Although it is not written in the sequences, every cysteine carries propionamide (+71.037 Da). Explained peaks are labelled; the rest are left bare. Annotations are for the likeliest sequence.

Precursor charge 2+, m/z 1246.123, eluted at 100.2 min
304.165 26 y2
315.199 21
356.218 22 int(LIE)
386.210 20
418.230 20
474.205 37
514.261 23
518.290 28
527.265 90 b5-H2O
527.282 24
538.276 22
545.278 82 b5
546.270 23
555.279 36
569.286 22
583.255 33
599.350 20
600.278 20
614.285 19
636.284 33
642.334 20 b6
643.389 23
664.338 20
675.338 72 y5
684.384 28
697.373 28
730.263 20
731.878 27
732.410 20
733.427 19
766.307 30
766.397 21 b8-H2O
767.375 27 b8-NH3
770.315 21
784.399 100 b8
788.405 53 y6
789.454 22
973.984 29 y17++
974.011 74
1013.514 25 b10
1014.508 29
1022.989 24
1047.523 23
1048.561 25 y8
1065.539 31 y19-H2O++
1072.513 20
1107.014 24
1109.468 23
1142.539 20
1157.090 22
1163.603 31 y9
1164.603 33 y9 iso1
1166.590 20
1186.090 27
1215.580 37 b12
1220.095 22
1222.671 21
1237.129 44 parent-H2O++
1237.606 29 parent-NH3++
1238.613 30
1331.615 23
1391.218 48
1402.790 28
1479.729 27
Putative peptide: MVISNPAATQSDIDFLIEEIER (good, 90%)
Mods: none | Chemical formula: C108H175N27O38S | Monoisotopic mass: 2490.2312 Da | Share of listed intensity explained: 41% | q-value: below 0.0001 | From protein: Glutamate decarboxylase 1 (GAD1, Q99259) | Position in protein: 568-589 | Neutral mass: 2490.231 Da

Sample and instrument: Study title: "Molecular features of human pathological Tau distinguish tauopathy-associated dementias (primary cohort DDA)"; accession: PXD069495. Organism of origin: Homo sapiens. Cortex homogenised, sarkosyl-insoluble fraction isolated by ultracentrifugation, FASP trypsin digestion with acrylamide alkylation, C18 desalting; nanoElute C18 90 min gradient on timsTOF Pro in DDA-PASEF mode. Conditions of this sample: material: cerebral cortex; clinical group: Alzheimer disease; extract: sarkosyl-insoluble fraction. For digestion, trypsin was used. Source instrument: timsTOF Pro.